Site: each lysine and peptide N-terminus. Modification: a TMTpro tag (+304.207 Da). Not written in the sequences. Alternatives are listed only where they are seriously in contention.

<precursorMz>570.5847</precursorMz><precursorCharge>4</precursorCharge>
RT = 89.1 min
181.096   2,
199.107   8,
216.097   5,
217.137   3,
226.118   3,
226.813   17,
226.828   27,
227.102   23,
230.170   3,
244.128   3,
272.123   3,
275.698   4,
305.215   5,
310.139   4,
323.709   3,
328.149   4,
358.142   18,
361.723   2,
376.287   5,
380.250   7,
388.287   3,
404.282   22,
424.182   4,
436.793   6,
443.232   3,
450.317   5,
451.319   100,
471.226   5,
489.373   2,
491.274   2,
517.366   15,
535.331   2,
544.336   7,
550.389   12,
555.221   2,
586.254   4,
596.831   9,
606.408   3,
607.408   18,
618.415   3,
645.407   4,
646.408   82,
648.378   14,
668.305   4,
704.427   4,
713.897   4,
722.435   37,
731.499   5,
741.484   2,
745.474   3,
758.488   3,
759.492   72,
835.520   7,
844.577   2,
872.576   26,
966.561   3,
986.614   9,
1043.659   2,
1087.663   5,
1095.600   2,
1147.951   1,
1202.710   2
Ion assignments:
m/z 451.319: y1 +K
m/z 550.389: y2 +V
m/z 275.698: y2++
m/z 607.408: y3 +G
m/z 722.435: y4 +N[Deamidated]
m/z 361.723: y4++
m/z 835.520: y5 +L
m/z 966.561: y6 +M
m/z 1095.600: y7 +E
m/z 596.831: y8++ +P
m/z 404.282: b1 +V
m/z 517.366: b2 +L
m/z 646.408: b3 +E
m/z 759.492: b4 +L
m/z 872.576: b5 +I
m/z 986.614: b6 +N
m/z 1087.663: b7 +T
m/z 704.427: y4-H2O
m/z 741.484: b4-H2O
m/z 376.287: a1
m/z 489.373: a2
m/z 618.415: a3
m/z 731.499: a4
m/z 844.577: a5
m/z 181.096: internal-TP-H2O
m/z 199.107: internal-TP
m/z 216.097: internal-NT
m/z 227.102: internal-PE
m/z 272.123: internal-N[Deamidated]GV
m/z 310.139: internal-TPE-H2O
m/z 328.149: internal-TPE
m/z 358.142: internal-PEM
m/z 471.226: internal-PEML
m/z 586.254: internal-PEMLN[Deamidated]
m/z 305.215: intact tag
What it could be:
#1 VLELINTPEMLN[Deamidated]GVK: 0.99
PTMs: deamidation on N12; Elemental formula: C90[13C]14H177N19[15N]4O30S; Monoisotopic mass: 2278.3104 Da; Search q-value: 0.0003; Order taken from the database: none

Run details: The proteins underwent trypsin digestion. The mass spectrometer was Orbitrap Fusion Lumos.